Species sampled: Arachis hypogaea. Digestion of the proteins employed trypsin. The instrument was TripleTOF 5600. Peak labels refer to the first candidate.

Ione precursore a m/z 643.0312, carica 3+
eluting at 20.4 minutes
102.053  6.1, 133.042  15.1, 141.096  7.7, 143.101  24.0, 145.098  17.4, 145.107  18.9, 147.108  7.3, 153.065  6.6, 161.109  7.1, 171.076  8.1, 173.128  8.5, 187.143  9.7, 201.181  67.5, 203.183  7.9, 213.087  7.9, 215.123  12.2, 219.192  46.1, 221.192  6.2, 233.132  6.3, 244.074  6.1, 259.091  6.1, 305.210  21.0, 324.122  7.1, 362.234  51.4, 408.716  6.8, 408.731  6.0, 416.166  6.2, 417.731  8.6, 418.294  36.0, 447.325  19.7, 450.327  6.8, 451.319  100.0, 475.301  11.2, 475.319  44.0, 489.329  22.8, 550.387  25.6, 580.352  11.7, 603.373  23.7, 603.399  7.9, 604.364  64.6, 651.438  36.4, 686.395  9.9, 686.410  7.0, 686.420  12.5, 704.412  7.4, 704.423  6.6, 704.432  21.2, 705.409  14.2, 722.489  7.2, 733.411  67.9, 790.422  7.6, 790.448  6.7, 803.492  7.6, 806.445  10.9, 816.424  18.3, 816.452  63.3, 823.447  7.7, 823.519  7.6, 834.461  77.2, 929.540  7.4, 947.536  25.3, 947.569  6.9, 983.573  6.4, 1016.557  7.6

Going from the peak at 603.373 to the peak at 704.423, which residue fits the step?
gap=101.050; residue=threonine (T); residue mass=101.048

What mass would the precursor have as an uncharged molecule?
Result 1926.072 Da; calc: (m/z − 1.00728) × 3.

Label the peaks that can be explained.
immonium E 102.05, whole tag 305.21, b1 418.29, y1 451.32, b2 489.33, y2 580.35, b3 603.37, b4-H2O 686.41, b4 704.42, b5 803.49, y4 823.45

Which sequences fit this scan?
[+304.2054]-LANTVSTLNEEK[+304.2054]
Confidence in the match: 0.99
Not ruled out: none close